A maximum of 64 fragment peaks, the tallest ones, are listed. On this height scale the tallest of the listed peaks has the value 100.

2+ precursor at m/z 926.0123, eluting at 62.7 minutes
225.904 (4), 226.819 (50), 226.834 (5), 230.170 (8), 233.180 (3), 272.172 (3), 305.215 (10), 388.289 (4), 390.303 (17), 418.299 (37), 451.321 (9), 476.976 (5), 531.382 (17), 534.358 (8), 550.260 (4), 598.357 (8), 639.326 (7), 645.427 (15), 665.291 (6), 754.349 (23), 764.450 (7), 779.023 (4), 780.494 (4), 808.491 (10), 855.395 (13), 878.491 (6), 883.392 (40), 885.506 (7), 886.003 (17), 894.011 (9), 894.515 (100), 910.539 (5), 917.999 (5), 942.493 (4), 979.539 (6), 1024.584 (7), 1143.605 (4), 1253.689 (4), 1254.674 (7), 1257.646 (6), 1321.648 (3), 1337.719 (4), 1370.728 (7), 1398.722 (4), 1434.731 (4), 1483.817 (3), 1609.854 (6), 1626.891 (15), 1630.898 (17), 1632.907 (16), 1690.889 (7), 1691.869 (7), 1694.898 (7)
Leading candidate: (+304.21)-ILNYTNTEM(+15.99)K(+304.21)
Confidence: 99%
Other possibilities: nothing close
Calculated monoisotopic mass: 1850.0105 Da; Share of listed intensity explained: 28%; Measured neutral mass: 1850.010 Da
Fragment annotation:
225.904 4 unassigned
226.819 50 unassigned
226.834 5 unassigned
230.170 8 unassigned
233.180 3 unassigned
272.172 3 unassigned
305.215 10 tag ion
388.289 4 unassigned
390.303 17 a1
418.299 37 b1
451.321 9 y1
476.976 5 unassigned
531.382 17 b2
534.358 8 y2-64
550.260 4 unassigned
598.357 8 y2
639.326 7 unassigned
645.427 15 b3
665.291 6 unassigned
754.349 23 unassigned
764.450 7 y4-64
779.023 4 unassigned
780.494 4 a4
808.491 10 b4
855.395 13 unassigned
878.491 6 y5-64
883.392 40 unassigned
885.506 7 unassigned
886.003 17 unassigned
894.011 9 precursor-64(2+)
894.515 100 unassigned
910.539 5 unassigned
917.999 5 unassigned
942.493 4 y5
979.539 6 y6-64
1024.584 7 unassigned
1143.605 4 unassigned
1253.689 4 unassigned
1254.674 7 unassigned
1257.646 6 unassigned
1321.648 3 unassigned
1337.719 4 unassigned
1370.728 7 unassigned
1398.722 4 unassigned
1434.731 4 unassigned
1483.817 3 unassigned
1609.854 6 unassigned
1626.891 15 unassigned
1630.898 17 unassigned
1632.907 16 unassigned
1690.889 7 unassigned
1691.869 7 unassigned
1694.898 7 unassigned

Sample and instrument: Peptides were generated by digestion with trypsin. Instrument: Orbitrap Fusion Lumos.